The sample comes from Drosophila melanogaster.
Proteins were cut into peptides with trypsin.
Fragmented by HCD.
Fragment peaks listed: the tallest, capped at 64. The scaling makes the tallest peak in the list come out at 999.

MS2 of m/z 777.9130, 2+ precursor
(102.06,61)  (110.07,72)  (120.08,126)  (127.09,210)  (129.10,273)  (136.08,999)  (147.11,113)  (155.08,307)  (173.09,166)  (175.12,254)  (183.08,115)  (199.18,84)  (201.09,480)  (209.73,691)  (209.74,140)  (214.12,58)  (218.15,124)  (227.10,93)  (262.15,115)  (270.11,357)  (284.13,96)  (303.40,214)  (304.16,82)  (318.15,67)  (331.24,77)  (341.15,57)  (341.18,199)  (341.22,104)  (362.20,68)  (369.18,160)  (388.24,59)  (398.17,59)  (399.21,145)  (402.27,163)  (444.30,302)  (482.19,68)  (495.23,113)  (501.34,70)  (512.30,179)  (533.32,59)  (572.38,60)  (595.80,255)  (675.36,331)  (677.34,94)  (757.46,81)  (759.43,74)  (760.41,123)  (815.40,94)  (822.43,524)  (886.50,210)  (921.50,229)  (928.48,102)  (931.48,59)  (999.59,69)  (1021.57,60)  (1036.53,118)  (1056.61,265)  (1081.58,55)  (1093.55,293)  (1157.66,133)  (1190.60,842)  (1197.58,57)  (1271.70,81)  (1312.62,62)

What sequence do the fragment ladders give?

Taking the precursor at m/z 777.9130 with its charge of 2+, we get a neutral mass of 1553.811 Da.

y series read C-terminus first; origin at water plus a proton (19.018):
y1 147.11: +128.09 = K
y2 218.15: +71.04 = A
y3 331.24: +113.09 = L/I
y4 402.27: +71.03 = A
y5 501.34: +99.07 = V
y6 572.38: +71.04 = A
y8 757.46: +185.08 = possibly A + N, or G + Q
y9 886.50: +129.04 = E
y10 999.59: +113.09 = L/I
y11 1056.61: +57.02 = G
y12 1157.66: +101.05 = T
y13 1271.70: +114.04 = N
End of the y ladder to MH+: 283.12 = possibly P + W

b ions: N-terminus first, starting mass one proton (1.007):
b2 155.08: +154.07 = possibly G + P
b3 284.13: +129.05 = E
b4 398.17: +114.04 = N

Reading, N- to C-terminus: [gap 154.07]ENTGLE[gap 185.08]AVALAK (unresolved stretches are given as masses). Leu and Ile weigh the same, so both are written L.

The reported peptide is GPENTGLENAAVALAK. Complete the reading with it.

154.07 Da is GP, whose residues add up to 154.074.
185.08 Da is NA, whose residues add up to 185.080.
The peptide's calculated mass is 1553.805 Da.

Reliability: 0.99
Annotated peaks: 147.11 y1+; 218.15 y2+; 331.24 y3+; 402.27 y4+; 501.34 y5+; 572.38 y6+; 757.46 y8+; 886.50 y9+; 999.59 y10+; 1056.61 y11+; 1157.66 y12+; 1271.70 y13+; 155.08 b2+; 284.13 b3+; 398.17 b4+; 129.10 y1-H2O+; 482.19 b5-NH3+; 127.09 a2+; 102.06 immonium E